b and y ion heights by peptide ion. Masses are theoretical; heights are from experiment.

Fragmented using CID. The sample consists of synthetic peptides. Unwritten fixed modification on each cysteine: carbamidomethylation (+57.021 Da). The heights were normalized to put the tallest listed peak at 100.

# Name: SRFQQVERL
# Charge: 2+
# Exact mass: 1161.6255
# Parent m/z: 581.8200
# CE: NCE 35
m/e|rel_int|label
244.140|14|b2
260.137|1|b4^2
288.203|39|y2
324.167|2|b5^2
373.701|2|b6^2
391.209|6|b3
417.246|18|y3
438.222|3|b7^2
460.253|3|y7^2
516.273|100|b8^2
516.314|100|y4
519.267|19|b4
538.304|9|y8^2
644.373|27|y5
647.326|24|b5
746.394|41|b6
772.431|24|y6
875.437|86|b7
919.500|52|y7
1031.538|1|b8
1075.601|1|y8
END

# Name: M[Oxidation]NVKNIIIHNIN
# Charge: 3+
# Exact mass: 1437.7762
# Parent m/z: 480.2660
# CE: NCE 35
m/e|rel_int|label
133.061|1|y1
245.128|1|b4^2
246.145|2|y2
249.127|1|y4^2
262.086|2|b2
302.150|1|b5^2
305.669|1|y5^2
358.692|12|b6^2
360.188|1|y3
361.154|2|b3
362.211|4|y6^2
415.234|19|b7^2
471.776|19|b8^2
489.249|1|b4
497.247|2|y4
540.305|2|b9^2
589.356|4|y10^2
597.327|19|b10^2
603.292|4|b5
610.331|29|y5
646.378|2|y11^2
653.869|100|b11^2
716.376|17|b6
723.415|9|y6
829.460|2|b7
942.544|1|b8
1193.646|1|b10
END

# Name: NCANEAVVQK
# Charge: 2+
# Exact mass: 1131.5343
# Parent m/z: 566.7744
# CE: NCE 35
m/e|rel_int|label
275.081|54|b2
275.171|54|y2
346.118|17|b3
374.240|48|y3
394.219|1|y7^2
429.738|1|y8^2
460.161|8|b4
473.308|18|y4
509.753|21|y9^2
544.345|21|y5
589.203|9|b5
660.241|6|b6
673.388|14|y6
759.309|16|b7
787.431|42|y7
858.377|100|b8
858.468|100|y8
986.436|8|b9
1018.499|1|y9
END

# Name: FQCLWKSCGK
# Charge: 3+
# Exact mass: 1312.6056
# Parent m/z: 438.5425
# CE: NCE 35
m/e|rel_int|label
147.113|3|y1
204.134|2|y2
226.102|1|y4^2
276.134|16|b2
290.150|4|y5^2
364.165|3|y3
383.189|10|y6^2
451.197|15|y4
519.747|100|y8^2
549.249|3|b4
579.292|7|y5
583.776|40|y9^2
735.328|2|b5
765.371|4|y6
878.455|1|y7
950.455|1|b7
1038.486|1|y8
END

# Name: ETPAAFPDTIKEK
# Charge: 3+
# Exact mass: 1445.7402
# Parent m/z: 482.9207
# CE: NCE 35
m/e|rel_int|label
147.113|1|y1
231.098|4|b2
259.171|1|y4^2
276.155|1|y2
309.695|1|y5^2
399.187|1|b4
404.250|1|y3
415.735|39|y7^2
489.269|100|y8^2
524.787|26|y9^2
560.306|7|y10^2
586.303|1|b11^2
608.832|66|y11^2
617.293|3|b6
618.382|2|y5
659.356|1|y12^2
714.346|1|b7
733.409|2|y6
830.462|1|y7
END